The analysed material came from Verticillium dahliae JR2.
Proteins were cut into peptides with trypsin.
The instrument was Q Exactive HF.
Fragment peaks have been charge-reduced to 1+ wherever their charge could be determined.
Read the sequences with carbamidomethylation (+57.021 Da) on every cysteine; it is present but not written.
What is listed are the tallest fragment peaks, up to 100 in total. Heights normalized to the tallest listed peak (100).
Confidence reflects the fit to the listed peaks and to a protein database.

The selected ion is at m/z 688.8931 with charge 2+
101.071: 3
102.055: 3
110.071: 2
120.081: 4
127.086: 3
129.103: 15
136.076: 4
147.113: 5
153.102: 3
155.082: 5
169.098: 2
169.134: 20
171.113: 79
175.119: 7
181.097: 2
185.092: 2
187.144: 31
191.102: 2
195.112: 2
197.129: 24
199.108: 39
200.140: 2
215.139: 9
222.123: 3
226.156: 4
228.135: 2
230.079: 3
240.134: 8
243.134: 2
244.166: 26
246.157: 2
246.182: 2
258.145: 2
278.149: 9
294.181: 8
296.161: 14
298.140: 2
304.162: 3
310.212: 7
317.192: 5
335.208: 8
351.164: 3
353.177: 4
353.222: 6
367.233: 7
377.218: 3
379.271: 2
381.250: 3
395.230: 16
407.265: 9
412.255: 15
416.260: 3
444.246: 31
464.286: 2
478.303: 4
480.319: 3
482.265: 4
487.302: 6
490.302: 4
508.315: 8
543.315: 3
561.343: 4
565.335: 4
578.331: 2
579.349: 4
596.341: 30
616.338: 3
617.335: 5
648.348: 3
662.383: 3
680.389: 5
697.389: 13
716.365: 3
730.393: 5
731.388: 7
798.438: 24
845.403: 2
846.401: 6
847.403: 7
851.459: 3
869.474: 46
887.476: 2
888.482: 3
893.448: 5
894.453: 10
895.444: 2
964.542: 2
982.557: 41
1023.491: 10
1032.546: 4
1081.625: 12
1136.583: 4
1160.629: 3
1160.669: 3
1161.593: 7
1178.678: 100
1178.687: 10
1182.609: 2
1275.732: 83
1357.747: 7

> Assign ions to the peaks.
147.113,y1+
244.166,y2+
412.255,y4+
596.341,y6+
697.389,y7+
798.438,y8+
869.474,y9+
982.557,y10+
1081.625,y11+
1178.678,y12+
1275.732,y13+
199.108,b2+
296.161,b3+
395.230,b4+
508.315,b5+
579.349,b6+
129.103,y1-H2O+
226.156,y2-H2O+
482.265,y5-NH3+
578.331,y6-H2O+
851.459,y9-H2O+
964.542,y10-H2O+
1160.669,y12-H2O+
181.097,b2-H2O+
278.149,b3-H2O+
377.218,b4-H2O+
490.302,b5-H2O+
561.343,b6-H2O+
662.383,b7-H2O+
171.113,a2+
367.233,a4+
480.319,a5+
169.098,internal PA
169.134,internal PV-CO
185.092,internal PS
195.112,internal PP
197.129,internal PV
294.181,internal PPV
310.212,internal PVI
381.250,internal PVIA
407.265,internal PPVI
478.303,internal PPVIA

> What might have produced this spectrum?
TPPVIATTPSPAPK
Match probability: 0.99

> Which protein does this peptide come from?
MIF4G domain-containing protein (VDGE_06653, A0A444RVR0), residues 481 to 494; the same sequence is also encoded elsewhere (other genes: 1).